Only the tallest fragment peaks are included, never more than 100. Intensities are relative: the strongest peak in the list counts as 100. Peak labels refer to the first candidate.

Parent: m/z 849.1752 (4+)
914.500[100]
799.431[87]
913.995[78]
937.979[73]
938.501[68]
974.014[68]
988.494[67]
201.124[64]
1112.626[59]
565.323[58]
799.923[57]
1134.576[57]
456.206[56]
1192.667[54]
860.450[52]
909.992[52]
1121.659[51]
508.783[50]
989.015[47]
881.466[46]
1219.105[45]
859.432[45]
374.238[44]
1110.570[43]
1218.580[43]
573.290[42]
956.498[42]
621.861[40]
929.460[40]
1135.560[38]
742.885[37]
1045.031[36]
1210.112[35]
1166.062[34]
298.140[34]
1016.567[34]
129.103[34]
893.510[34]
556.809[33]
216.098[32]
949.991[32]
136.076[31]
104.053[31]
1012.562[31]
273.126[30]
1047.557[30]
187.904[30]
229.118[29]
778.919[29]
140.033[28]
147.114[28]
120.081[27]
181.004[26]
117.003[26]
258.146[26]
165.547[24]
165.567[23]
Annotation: 147.114: y1 | 374.238: y3 | 1112.626: y10 | 556.809: y10++ | 742.885: y13++ | 799.431: y14++ | 937.979: y16++ | 988.494: y17++ | 1045.031: y18++ | 1110.570: y19++ | 1218.580: y21++ | 229.118: b2 | 573.290: b6 | 859.432: b9 | 129.103: y1-H2O | 258.146: y2-NH3 | 929.460: y16-NH3++ | 1166.062: y20-H2O++ | 1210.112: y21-NH3++ | 298.140: b3-H2O | 456.206: b5-H2O | 201.124: a2 | 216.098: SQ internal | 104.053: imm. M | 136.076: imm. Y
Possible identities:
1) EVSSAVSQAVSEMLTNYLEENPDDAKVIVQK	probable
Chemical formula: C145H237N37O54S; Monoisotopic mass: 3392.6657 Da; Precursor mass error: +1.8 ppm; Bond coverage: 13 of 30; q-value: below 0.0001; Stretches of unproven order: E1-V2, S3-V6, S7-A9, S11-E12, N16-Y17, E19-N21, P22-I28, V29-Q30

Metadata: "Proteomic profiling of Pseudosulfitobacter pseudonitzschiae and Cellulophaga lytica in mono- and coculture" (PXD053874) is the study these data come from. The study covers Cellulophaga lytica and Pseudosulfitobacter pseudonitzschiae. Proteins were subjected to digestion with trypsin. Peptides were fragmented with HCD and the spectra were recorded on Orbitrap Exploris 480.